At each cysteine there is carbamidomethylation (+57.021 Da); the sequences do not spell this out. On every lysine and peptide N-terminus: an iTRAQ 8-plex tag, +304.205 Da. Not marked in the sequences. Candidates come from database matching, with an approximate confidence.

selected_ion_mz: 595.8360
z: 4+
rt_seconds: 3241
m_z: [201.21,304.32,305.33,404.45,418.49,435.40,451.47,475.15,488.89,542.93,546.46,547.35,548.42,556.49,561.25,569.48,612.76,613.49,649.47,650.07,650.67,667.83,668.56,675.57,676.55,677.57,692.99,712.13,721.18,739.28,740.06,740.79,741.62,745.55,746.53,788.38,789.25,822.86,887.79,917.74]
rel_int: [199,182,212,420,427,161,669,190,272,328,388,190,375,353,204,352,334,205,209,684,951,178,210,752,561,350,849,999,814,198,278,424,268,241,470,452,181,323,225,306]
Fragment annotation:
| m/z | ion |
|---|---|
| 451.47 | y1 |
| 304.32 | y2 2+ |
| 404.45 | y4 2+ |
| 667.83 | y8 2+ |
| 488.89 | y9 3+ |
| 569.48 | y11 3+ |
| 612.76 | y12 3+ |
| 418.49 | b1 |
| 546.46 | b2 |
| 675.57 | b3 |
| 917.74 | b5 |
| 887.79 | b12 2+ |
| 547.35 | b2 13C |
ID: LQEIEELEREAERK
Assignment confidence: 0.99
PTMs: only the fixed ones
Molecular formula: C88[13C]14H174N28[15N]2O34
Mass error: -2.9 ppm
Backbone bonds with an ion: 8 of 13
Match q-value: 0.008
Source protein: non-specific serine/threonine protein kinase (Srpk2, A0A8I6GM61)

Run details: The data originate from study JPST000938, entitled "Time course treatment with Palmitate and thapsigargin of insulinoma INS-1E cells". Derived from Rattus rattus. Sample conditions: material: INS-1E insulinoma cells; strain: INS-1E. Proteolytic enzyme: trypsin. Tandem mass spectra were obtained on LTQ Orbitrap Velos by means of CID fragmentation. MS2 resolution: low (0.5 m/z tolerance).